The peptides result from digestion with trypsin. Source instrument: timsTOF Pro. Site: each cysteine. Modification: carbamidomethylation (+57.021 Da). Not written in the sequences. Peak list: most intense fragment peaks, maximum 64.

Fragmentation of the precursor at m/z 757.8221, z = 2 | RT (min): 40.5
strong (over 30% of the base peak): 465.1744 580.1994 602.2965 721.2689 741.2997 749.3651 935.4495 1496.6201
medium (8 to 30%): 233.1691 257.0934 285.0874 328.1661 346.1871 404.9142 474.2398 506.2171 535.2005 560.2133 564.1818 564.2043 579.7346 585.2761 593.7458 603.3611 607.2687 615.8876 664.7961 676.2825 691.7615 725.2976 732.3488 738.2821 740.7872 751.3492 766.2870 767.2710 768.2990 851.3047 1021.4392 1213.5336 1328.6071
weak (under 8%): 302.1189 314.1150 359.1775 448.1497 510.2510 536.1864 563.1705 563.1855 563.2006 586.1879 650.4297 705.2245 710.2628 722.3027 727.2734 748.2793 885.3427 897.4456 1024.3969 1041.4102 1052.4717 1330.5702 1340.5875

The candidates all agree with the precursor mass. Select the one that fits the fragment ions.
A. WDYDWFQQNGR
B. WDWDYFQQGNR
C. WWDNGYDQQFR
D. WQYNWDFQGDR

The answer is WDYDWFQQNGR, option A. Compare the matched b and y ions: 13 for A, 10 for B, 1 for C and 1 for D.

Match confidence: high, 99%
Labelled peaks: b2+ (302.12) | y3+ (346.19) | b3+ (465.17) | y4+ (474.24) | b4+ (580.20) | y5-NH3+ (585.28) | y5+ (602.30) | y9++ (607.27) | y10++ (664.80) | y6-NH3+ (732.35) | a5+ (738.28) | b5-H2O+ (748.28) | y6+ (749.37) | b5+ (766.29) | y7+ (935.45) | b7-NH3+ (1024.40) | b7+ (1041.41) | y9+ (1213.53)